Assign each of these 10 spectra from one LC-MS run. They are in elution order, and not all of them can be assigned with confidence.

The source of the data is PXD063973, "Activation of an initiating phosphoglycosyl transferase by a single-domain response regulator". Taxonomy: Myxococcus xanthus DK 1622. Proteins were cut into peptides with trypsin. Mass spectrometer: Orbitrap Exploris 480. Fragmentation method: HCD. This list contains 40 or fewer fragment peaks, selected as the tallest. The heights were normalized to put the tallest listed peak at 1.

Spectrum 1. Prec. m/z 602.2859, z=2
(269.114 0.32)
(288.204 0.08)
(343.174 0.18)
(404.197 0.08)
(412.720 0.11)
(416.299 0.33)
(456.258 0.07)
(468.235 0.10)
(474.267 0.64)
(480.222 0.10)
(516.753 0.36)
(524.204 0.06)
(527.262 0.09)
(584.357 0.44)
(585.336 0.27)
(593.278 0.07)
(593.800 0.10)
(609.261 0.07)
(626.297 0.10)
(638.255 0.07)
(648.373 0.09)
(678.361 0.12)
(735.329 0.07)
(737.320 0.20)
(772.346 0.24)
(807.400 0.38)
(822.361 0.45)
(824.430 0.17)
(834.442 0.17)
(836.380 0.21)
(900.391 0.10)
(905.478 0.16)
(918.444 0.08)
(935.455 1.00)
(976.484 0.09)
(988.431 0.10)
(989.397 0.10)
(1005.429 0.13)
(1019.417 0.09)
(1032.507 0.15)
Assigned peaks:
269.114 → y2
404.197 → b7²⁺
468.235 → b8²⁺
480.222 → internal-VNHE
593.278 → parent-H2O²⁺
678.361 → b6
807.400 → b7
918.444 → b8-NH3
935.455 → b8
1005.429 → y8
Best match: VVVNHEEQYS
Chance of being right: 0.50

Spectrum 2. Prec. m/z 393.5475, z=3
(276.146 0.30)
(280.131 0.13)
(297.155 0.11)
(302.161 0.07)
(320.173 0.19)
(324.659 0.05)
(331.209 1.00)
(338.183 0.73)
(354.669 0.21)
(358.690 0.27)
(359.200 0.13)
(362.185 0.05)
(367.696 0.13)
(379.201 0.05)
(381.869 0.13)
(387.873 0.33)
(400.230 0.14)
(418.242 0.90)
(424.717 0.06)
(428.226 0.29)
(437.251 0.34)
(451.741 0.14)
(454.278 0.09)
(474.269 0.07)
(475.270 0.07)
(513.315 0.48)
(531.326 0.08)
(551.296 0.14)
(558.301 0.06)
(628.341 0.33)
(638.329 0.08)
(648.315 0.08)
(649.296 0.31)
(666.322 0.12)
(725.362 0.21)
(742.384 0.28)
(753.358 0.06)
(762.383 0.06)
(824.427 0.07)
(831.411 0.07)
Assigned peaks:
320.173 → b3-H2O
324.659 → b6-H2O²⁺
331.209 → y3
338.183 → b3
387.873 → parent-NH3³⁺
400.230 → y4
424.717 → b8²⁺
437.251 → b4
513.315 → y5
551.296 → b5
628.341 → y6
638.329 → a6
648.315 → b6-H2O
649.296 → b6-NH3
666.322 → b6
725.362 → y7-NH3
742.384 → y7
762.383 → b7-NH3
824.427 → y8-NH3
Best match: HVTVNDLS[Dehydrated]VGR
Chance of being right: 0.55
Next best: HVTVND[Dehydrated]LSVGR 0.25
The peaks do not settle the modification site.

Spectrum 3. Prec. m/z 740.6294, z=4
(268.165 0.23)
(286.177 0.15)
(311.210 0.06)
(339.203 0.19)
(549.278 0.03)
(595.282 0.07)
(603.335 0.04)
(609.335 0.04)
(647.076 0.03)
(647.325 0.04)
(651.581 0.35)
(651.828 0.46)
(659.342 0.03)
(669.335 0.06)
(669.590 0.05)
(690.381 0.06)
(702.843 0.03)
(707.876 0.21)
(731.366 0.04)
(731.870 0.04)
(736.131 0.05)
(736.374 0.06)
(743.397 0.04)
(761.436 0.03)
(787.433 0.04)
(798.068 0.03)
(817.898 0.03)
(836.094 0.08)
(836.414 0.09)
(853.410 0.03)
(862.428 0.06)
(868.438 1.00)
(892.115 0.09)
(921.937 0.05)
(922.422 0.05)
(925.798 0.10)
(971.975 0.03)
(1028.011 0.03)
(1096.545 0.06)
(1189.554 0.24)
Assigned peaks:
268.165 → b3-H2O
286.177 → b3
339.203 → b4-H2O
549.278 → internal-PGGTVH
595.282 → y10²⁺
669.335 → y25⁴⁺
669.590 → y25⁴⁺ isotope
702.843 → y12²⁺
731.366 → y19³⁺
736.131 → parent-H2O⁴⁺
736.374 → parent-NH3⁴⁺
798.068 → y21³⁺
817.898 → y14²⁺
836.094 → y23³⁺
853.410 → y15²⁺
868.438 → y24³⁺
892.115 → y25³⁺
921.937 → y16²⁺
925.798 → y26³⁺
1028.011 → y18²⁺
1096.545 → y19²⁺
1189.554 → y10
Best match: ALTAPGGTVHLVHATESKPSLEEEAQMR
Chance of being right: 0.90
Monoisotopic mass: 2958.4869 Da
Error: +0.5 ppm
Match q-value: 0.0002
Protein match: Universal stress family protein (MXAN_7164, Q1CWE6)

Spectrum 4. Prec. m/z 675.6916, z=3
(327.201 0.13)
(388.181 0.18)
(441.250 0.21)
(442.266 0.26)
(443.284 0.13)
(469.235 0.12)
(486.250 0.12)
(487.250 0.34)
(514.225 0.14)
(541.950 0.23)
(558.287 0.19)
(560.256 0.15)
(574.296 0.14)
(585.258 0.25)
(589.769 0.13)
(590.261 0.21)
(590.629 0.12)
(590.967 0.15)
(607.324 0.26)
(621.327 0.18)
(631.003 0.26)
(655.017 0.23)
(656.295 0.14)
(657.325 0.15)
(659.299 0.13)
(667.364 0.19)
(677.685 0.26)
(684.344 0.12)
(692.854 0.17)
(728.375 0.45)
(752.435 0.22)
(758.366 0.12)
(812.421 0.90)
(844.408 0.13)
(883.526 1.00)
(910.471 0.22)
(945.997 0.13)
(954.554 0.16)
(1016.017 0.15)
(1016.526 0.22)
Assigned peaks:
327.201 → internal-PTK
388.181 → b4
442.266 → y8²⁺
443.284 → y4
469.235 → b5-H2O
487.250 → b5
558.287 → b6
758.366 → b8
883.526 → y8
954.554 → y9
Best match: ASTQVAAEGQQAPTKNPTLL
Chance of being right: 0.90
Monoisotopic mass: 2024.0538 Da
Error: -0.4 ppm
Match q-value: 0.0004
Protein match: Phosphoenolpyruvate carboxykinase [GTP] (pckG, Q1DCV2)

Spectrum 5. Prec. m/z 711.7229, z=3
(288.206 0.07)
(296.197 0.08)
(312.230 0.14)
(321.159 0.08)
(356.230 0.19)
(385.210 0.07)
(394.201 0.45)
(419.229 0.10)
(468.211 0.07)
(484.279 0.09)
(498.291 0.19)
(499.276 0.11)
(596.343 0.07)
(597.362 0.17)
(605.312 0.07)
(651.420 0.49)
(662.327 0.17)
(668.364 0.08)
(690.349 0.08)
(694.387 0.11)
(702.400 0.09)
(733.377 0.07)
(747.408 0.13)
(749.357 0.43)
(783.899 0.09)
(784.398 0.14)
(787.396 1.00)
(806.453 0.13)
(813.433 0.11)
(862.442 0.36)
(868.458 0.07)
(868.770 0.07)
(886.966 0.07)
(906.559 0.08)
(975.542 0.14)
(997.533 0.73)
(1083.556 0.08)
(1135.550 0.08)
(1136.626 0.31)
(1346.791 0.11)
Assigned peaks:
296.197 → internal-VPV
356.230 → b4
394.201 → y7²⁺
499.276 → y9²⁺
605.312 → y11-H2O²⁺
651.420 → b7
690.349 → y6
733.377 → y14-NH3²⁺
787.396 → y7
806.453 → b17-H2O²⁺
906.559 → b10
997.533 → y9
1136.626 → b12
1346.791 → b14
Best match: KAGVPVVPGTTEPIPSVEEAR
Chance of being right: 0.90
Monoisotopic mass: 2132.1477 Da
Error: -0.4 ppm
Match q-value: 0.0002
Protein match: Propionyl-CoA carboxylase, alpha subunit (pccA, Q1DDA2)

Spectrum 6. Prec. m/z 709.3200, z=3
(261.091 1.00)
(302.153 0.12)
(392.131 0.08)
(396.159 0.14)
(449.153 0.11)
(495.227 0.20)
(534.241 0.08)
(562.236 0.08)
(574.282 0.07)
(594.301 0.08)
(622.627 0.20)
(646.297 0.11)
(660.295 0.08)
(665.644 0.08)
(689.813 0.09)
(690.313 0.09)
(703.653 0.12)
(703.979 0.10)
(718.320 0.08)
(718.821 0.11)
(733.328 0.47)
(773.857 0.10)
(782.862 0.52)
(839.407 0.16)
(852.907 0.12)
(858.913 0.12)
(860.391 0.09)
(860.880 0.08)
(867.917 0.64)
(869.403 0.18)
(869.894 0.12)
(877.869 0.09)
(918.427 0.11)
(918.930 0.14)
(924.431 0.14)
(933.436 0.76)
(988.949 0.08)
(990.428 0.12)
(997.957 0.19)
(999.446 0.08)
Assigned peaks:
261.091 → b2
302.153 → internal-MGL
392.131 → b3
449.153 → b4
534.241 → a5
562.236 → b5
574.282 → y6
622.627 → y19³⁺
646.297 → y13²⁺
665.644 → y20³⁺
689.813 → y14²⁺
690.313 → y14²⁺ isotope
733.328 → y15²⁺
773.857 → y16-H2O²⁺
782.862 → y16²⁺
839.407 → y17²⁺
858.913 → y18-H2O²⁺
867.917 → y18²⁺
924.431 → y19-H2O²⁺
933.436 → y19²⁺
988.949 → y20-H2O²⁺
997.957 → y20²⁺
Best match: MEMGLVSSPAPVSEVGSGPEK plus a calcium ion in place of two protons (+37.947 Da), site not determined
Chance of being right: 0.40

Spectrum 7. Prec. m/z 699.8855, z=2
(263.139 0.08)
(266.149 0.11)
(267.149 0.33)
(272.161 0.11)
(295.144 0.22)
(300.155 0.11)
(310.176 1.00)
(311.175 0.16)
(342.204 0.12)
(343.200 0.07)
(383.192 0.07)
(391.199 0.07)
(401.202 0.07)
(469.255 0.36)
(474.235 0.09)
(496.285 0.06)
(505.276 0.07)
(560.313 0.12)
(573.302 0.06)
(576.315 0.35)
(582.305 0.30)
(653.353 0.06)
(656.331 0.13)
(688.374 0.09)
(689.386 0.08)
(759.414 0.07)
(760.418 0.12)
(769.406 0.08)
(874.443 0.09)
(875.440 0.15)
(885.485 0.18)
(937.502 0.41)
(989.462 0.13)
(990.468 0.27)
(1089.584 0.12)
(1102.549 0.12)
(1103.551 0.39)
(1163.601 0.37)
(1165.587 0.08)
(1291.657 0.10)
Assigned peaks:
266.149 → internal-PPA
272.161 → a3
300.155 → b3
310.176 → y3
401.202 → internal-ADIT
496.285 → b5-H2O
505.276 → internal-PPAPAA
885.485 → y10
1089.584 → b12
Best match: IADITPPAPAAAPPP
Chance of being right: 0.55

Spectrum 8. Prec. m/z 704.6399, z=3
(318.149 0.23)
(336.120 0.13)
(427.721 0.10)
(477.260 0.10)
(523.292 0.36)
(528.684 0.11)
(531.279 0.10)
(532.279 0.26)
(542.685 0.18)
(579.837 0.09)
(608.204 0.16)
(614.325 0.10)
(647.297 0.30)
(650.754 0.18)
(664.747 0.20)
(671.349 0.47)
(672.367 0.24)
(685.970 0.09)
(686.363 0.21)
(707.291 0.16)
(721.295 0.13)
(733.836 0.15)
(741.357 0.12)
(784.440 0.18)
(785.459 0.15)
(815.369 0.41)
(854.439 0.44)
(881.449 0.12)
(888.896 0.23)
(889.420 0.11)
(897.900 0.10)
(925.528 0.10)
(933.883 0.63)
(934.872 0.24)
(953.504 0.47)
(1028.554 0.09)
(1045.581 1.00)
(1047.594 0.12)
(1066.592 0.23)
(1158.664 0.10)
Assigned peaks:
336.120 → b3
614.325 → y6
671.349 → y7
733.836 → y14²⁺
784.440 → y8
815.369 → y15²⁺
888.896 → y16²⁺
1028.554 → y10
Best match: GDYFYSSPEMLLGGPVDAR and a calcium ion in place of two protons (+37.947 Da), position not fixed by the fragments
Chance of being right: 0.40

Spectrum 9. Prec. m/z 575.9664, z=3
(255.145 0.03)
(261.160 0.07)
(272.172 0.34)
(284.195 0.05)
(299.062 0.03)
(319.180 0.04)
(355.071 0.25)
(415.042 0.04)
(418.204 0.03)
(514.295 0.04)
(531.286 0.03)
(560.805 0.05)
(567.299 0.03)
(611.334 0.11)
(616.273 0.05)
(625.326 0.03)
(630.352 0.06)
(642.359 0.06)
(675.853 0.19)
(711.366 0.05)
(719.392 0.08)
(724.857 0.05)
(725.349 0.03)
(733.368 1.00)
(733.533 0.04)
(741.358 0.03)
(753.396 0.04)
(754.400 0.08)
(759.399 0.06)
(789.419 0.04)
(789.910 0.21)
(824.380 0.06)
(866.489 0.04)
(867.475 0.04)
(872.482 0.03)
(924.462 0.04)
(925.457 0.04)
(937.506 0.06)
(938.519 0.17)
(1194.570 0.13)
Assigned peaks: nothing assigned
Best match: no peptide assigned

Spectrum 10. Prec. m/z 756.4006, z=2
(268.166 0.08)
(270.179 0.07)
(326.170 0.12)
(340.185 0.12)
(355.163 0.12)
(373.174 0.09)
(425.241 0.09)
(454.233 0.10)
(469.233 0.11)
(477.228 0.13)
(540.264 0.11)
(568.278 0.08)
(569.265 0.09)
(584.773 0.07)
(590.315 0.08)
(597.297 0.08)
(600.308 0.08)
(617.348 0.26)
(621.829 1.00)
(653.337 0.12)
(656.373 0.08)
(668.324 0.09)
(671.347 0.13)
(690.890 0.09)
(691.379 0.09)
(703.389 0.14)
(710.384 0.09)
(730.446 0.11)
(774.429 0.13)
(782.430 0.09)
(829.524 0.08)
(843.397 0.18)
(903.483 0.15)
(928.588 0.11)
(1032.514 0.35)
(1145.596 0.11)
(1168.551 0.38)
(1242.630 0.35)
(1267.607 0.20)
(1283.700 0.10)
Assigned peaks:
355.163 → b4-H2O
373.174 → b4
425.241 → internal-PVEV
454.233 → b5-H2O
600.308 → b6
653.337 → b7-H2O
671.347 → b7
843.397 → b9
1168.551 → b12
1267.607 → b13
Best match: GEVSVQAGDPVEVLL
Chance of being right: 0.90
Monoisotopic mass: 1510.7879 Da
Error: -0.8 ppm
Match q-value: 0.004
Protein match: Small ribosomal subunit protein bS1 (rpsA, Q1D5U8)